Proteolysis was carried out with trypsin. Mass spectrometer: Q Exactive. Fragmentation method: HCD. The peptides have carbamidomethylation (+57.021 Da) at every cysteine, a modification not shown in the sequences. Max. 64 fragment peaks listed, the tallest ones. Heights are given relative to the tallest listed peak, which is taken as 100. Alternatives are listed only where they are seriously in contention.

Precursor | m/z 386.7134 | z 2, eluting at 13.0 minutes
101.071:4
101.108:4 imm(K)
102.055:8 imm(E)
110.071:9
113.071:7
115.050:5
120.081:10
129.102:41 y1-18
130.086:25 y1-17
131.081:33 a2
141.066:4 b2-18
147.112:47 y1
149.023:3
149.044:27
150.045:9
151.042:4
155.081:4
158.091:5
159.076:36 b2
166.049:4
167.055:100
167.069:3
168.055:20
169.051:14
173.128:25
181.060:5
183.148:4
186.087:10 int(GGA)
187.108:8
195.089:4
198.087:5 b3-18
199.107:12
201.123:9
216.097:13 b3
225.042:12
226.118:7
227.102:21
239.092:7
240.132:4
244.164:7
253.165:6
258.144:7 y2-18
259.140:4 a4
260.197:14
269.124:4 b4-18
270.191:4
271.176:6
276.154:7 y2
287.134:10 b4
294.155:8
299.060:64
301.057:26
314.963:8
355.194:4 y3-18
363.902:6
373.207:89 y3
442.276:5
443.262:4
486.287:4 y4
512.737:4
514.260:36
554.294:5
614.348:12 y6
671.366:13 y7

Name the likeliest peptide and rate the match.
TGGAIPEK
Assignment confidence: very strong

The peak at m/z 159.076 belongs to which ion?
m/z 159.076 corresponds to b2, i.e. the first 2 residues (TG), charge 1+.